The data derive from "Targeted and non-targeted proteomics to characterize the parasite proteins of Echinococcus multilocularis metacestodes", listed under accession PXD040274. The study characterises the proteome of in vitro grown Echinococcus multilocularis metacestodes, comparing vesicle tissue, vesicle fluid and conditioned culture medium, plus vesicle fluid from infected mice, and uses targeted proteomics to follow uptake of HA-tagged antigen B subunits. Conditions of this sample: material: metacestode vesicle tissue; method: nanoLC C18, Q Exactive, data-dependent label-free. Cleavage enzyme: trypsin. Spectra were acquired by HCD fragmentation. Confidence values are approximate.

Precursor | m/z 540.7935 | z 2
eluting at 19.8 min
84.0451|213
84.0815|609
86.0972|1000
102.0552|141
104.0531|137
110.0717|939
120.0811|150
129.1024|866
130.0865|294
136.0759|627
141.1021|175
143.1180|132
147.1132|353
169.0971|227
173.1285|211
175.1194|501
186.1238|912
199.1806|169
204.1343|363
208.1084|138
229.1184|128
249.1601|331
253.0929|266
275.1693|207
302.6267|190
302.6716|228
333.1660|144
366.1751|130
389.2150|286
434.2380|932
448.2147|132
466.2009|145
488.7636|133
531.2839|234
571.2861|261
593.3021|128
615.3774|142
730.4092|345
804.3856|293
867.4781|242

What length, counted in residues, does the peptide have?
10 amino acid residues.

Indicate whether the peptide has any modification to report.
No, none.

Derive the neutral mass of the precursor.
By the relation M = (m/z − 1.00728) × 2, M is 1079.572 Da.

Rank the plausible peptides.
1. NVHDLINAGK: firm

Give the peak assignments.
147.1132: y1
204.1343: y2
275.1693: y3
389.2150: y4
615.3774: y6
730.4092: y7
867.4781: y8
434.2380: y8++
466.2009: b4
129.1024: y1-H2O
130.0865: y1-NH3
333.1660: b3-H2O
186.1238: a2
229.1184: int DL
253.0929: int HD
366.1751: int HDL
84.0815: imm(K-NH3)
86.0972: imm(L/I)
110.0717: imm(H)

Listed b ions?
b4.

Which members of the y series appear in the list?
y1, y2, y3, y4, y6, y7 and y8.